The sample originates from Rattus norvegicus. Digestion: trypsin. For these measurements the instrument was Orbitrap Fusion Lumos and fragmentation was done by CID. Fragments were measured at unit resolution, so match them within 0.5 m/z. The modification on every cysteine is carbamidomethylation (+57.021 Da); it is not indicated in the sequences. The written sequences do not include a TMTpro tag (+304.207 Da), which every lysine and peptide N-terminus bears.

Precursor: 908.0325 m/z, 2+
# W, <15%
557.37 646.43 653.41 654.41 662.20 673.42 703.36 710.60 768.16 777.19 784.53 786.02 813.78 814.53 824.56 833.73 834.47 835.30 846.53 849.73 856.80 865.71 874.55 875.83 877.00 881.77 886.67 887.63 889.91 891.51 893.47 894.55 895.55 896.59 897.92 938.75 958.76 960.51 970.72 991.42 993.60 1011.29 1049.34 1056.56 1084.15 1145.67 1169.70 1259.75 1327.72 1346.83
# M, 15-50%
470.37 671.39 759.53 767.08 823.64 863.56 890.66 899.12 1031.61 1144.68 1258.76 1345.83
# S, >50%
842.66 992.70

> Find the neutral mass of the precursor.
M = (m/z − 1.00728) × 2 = 1814.050 Da.

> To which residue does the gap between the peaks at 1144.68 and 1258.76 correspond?
The observed gap, 114.08, agrees with the residue mass of asparagine (N), 114.04.

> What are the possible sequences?
EVILSGGAINSPQLL
Estimated probability: 99%
Other contenders: nothing close

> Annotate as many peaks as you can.
1144.68 b9 | 1345.83 b11 | 1258.76 b10 | 470.37 y4 | 899.12 precursor-H2O^2 | 759.53 b4 | 1031.61 b8 | 671.39 y6 | 846.53 b5 | 1145.67 b9 iso1 | 1346.83 b11 iso1 | 784.53 y7 | 646.43 b3 | 894.55 y9-H2O | 1056.56 y11 | 557.37 y5 | 653.41 y6-H2O | 1259.75 b10 iso1 | 1169.70 y12 | 1327.72 b11-H2O | 960.51 b7

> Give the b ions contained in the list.
b3, b4, b5, b7, b8, b9, b10 and b11.

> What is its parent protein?
Choline dehydrogenase, mitochondrial (Chdh, Q6UPE0), residues 296 to 310; it is shared, with other genes numbering 1.